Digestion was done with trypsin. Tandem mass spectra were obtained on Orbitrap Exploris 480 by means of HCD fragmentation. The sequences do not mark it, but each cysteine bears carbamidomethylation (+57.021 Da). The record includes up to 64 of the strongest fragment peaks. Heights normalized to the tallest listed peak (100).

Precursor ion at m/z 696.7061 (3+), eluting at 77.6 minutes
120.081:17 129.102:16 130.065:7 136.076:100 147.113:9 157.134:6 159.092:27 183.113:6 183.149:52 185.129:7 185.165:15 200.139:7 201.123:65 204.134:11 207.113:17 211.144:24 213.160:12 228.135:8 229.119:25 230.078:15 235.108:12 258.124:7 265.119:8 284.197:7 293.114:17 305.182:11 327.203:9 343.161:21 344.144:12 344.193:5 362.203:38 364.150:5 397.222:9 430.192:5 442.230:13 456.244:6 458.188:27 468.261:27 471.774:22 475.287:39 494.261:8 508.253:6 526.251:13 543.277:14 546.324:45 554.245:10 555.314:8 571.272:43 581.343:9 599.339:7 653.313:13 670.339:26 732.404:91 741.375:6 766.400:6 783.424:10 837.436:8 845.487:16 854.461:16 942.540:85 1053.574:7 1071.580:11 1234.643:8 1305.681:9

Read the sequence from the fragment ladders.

The precursor appears at m/z 696.7061 with charge 3+; its neutral mass is 2087.096 Da.

y series | from C-terminus | start H2O + H+ (19.018):
y1 147.113: +128.095 = K
y2 204.134: +57.021 = G
y3 305.182: +101.048 = T
y4 362.203: +57.021 = G
y5 475.287: +113.084 = L/I
y6 546.324: +71.037 = A
y7 732.404: +186.080 = W
y8 845.487: +113.083 = L/I
y9 942.540: +97.053 = P
y10 1071.580: +129.040 = E
y11 1234.643: +163.063 = Y
y12 1305.681: +71.038 = A
From the final y ion to the full peptide (MH+): 782.42 = an unresolved gap

From the N-terminus, the b series, with one proton (1.007) as its origin:
b2 229.119: +228.112 = a gap that could be D + L/I, or E + V, or M + P
b3 344.144: +115.025 = D
b4 458.188: +114.044 = N
b5 571.272: +113.084 = L/I
b6 670.339: +99.067 = V
b7 783.424: +113.085 = L/I
b8 854.461: +71.037 = A

Partial sequence: <gap 228.112>DNLVLAYEPLWALGTGK. L = Leu or Ile.

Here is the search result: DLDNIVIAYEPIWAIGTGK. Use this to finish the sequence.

Gap 228.112 -> DL (228.111)
The whole peptide comes to 2087.094 Da, against 2087.096 measured.

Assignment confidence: 99%
Fragment ions:
y1 147.113
y2 204.134
y3 305.182
y4 362.203
y5 475.287
y6 546.324
y7 732.404
y8 845.487
y9 942.540
y9++ 471.774
y10 1071.580
y11 1234.643
y12 1305.681
b2 229.119
b3 344.144
b4 458.188
b5 571.272
b6 670.339
b7 783.424
b8 854.461
y1-H2O 129.102
y4-H2O 344.193
y10-H2O 1053.574
b5-NH3 554.245
b6-NH3 653.313
b7-NH3 766.400
b8-NH3 837.436
a2 201.123
a4 430.192
a5 543.277
int IA-CO 157.134
int PI-CO 183.149
int IA 185.129
int IV-CO 185.165
int NI-CO 200.139
int AY-CO 207.113
int PI 211.144
int IV 213.160
int NI 228.135
int DN 230.078
int AY 235.108
int WA 258.124
int YE-CO 265.119
int VIA 284.197
int YE 293.114
int NIV 327.203
int LDN 343.161
int AYE 364.150
int PIW 397.222
int DNIV 442.230
int LDNI 456.244
int PIWA 468.261
int PIWAI 581.343
Imm-Y 136.076
Imm-W 159.092